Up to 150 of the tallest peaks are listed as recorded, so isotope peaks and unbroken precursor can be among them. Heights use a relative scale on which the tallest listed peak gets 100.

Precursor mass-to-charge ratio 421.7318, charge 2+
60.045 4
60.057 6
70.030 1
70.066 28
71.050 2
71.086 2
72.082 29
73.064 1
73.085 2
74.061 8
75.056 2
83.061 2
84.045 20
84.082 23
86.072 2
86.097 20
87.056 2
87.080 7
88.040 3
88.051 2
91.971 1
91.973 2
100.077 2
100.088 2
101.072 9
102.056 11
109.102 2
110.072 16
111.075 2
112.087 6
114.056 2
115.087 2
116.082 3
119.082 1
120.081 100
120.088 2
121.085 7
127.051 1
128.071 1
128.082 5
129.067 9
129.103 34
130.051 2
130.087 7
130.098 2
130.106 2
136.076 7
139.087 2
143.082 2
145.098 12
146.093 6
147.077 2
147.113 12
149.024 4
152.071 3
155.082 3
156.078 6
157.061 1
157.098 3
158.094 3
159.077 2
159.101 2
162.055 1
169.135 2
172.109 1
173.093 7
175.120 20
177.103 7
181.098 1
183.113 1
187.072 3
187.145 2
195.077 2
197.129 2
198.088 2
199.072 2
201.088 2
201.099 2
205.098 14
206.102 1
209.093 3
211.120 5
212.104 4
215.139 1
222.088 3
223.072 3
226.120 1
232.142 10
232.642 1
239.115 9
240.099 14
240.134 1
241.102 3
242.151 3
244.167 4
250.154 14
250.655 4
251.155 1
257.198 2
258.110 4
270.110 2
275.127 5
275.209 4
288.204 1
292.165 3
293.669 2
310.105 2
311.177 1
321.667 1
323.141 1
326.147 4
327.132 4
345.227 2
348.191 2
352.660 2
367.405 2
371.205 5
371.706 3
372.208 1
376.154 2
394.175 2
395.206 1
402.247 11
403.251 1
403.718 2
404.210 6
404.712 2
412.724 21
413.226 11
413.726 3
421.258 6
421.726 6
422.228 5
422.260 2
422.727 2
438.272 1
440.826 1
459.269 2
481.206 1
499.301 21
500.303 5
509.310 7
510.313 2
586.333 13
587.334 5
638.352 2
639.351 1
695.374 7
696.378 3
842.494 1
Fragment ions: 175.120 = y1, 232.142 = y2, 345.227 = y3, 402.247 = y4, 499.301 = y5, 250.154 = y5^2, 586.333 = y6, 293.669 = y6^2, 158.094 = y1-NH3, 239.115 = b2-H2O, 240.099 = b2-NH3, 326.147 = b3-H2O, 327.132 = b3-NH3, 481.206 = b5-NH3, 101.072 = a1, 412.724 = p-H2O^2, 60.045 = Imm-S, 70.066 = Imm-P, 84.045 = Imm-Q-NH3, 86.097 = Imm-L/I, 112.087 = Imm-R-NH3, 241.102 = b2-NH3 13C, 250.655 = y5^2 13C, 251.155 = y5^2 13C2, 403.251 = y4 13C, 413.226 = p-H2O^2 13C, 413.726 = p-H2O^2 13C2, 500.303 = y5 13C, 587.334 = y6 13C
Assignment: QQSPGLGR (0.90)
Chemical formula: C34H59N13O12
Calculated monoisotopic mass: 841.4406 Da
Error: +10.0 ppm
Explained intensity: 33%
Neutral mass: 841.449 Da
Stretches of unproven order: none
Probable co-eluting peptide: FGEAYKK/2 at m/z 421.72, with 147.113 = y1, 205.098 = b2, 275.209 = y2, 438.272 = y3, 509.310 = y4, 638.352 = y5, 695.374 = y6

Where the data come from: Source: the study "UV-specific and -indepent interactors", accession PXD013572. The sample was sourced from Homo sapiens. Sample details: strain: U2OS Flp-In/T-REx; material: cells, chromatin-enriched fraction; treatment: UV-C irradiation; dose: 20 J/m2; time: 1 h after UV; medium: DMEM with 10% fetal bovine serum. The proteins were cleaved with trypsin. Tandem mass spectra were obtained on Q Exactive by means of HCD fragmentation.